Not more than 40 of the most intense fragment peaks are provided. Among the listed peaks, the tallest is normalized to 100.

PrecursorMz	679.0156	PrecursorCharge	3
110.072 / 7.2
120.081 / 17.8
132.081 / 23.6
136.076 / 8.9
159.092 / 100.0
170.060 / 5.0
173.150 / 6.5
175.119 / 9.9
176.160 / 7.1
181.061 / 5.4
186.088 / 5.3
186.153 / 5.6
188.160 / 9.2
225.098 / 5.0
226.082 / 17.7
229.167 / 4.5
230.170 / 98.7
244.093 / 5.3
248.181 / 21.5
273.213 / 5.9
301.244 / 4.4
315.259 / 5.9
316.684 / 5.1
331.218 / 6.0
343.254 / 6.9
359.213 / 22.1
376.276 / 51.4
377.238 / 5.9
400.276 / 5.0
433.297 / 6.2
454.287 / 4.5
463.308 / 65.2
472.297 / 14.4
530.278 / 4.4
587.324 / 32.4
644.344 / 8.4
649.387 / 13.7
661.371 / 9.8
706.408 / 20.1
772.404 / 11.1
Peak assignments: 159.092 is imm(W) | 186.088 is internal GQ | 226.082 is internal NE-H2O | 230.170 is intact tag | 244.093 is internal NE | 316.684 is y3-NH3++ | 331.218 is a1 | 359.213 is b1 | 376.276 is y1 | 454.287 is b2-H2O | 463.308 is y2 | 472.297 is b2 | 587.324 is b3 | 644.344 is b4 | 649.387 is y3 | 706.408 is y4 | 772.404 is b5
Sequences that fit:
- (tmt)-ELDGQQNEWGWSK(tmt)	0.99
Formula: C85[13C]8H137N21[15N]2O28
Calculated mass: 2034.0212 Da
Precursor mass error: +1.8 ppm
Neutral mass: 2034.025 Da
Stretches of unproven order: Q6-W9

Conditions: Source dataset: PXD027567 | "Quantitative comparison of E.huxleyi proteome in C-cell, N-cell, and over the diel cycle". Sample organism: Emiliania huxleyi. The digest was prepared with trypsin. The peptide ions were fragmented by HCD; the mass spectrometer was Q Exactive HF.